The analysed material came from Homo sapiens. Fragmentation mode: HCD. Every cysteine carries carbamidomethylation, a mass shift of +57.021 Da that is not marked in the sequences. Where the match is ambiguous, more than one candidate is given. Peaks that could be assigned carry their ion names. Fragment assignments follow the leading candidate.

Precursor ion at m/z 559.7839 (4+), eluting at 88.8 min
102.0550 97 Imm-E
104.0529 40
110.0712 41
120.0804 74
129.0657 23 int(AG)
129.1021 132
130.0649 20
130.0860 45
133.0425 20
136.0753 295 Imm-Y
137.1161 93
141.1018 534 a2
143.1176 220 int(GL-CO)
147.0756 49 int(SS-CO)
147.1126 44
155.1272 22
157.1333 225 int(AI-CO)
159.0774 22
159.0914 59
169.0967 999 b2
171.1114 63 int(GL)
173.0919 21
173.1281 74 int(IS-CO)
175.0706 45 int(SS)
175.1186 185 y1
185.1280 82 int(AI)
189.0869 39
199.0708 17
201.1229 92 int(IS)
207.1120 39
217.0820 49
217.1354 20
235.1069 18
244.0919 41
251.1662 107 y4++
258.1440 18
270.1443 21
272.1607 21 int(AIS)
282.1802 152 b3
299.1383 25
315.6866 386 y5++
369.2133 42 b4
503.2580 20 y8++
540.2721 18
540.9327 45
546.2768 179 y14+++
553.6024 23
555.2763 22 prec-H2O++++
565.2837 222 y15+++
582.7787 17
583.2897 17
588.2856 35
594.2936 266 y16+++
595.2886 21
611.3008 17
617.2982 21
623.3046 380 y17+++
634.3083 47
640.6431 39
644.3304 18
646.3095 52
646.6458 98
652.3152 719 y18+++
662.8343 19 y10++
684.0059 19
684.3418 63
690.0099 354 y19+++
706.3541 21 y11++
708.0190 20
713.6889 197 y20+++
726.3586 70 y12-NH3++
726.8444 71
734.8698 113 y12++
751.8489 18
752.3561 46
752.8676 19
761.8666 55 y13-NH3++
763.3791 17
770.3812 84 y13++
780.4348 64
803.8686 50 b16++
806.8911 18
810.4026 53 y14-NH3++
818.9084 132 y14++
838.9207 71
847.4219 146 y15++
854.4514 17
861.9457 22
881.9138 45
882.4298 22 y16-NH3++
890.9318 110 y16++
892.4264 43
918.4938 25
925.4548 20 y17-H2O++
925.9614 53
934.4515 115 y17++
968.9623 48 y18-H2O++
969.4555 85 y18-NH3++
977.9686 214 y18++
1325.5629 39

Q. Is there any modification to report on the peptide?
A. No, nothing to report.

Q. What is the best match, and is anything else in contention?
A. PAISSSGPAGSYRPYDEGLRR
ID confidence: 0.99

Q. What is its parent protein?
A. Lysosomal alpha-glucosidase (GAA, P10253), residues 444 to 464.

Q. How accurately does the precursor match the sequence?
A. Against the calculated m/z of 559.7831, the error is +1.5 ppm.

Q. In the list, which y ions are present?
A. y1, y4, y5, y8, y10, y11, y12, y13, y14, y15, y16, y17, y18, y19 and y20.

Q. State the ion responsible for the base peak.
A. mz=169.0967; ion=b2; description=the first 2 residues (PA), charge 1+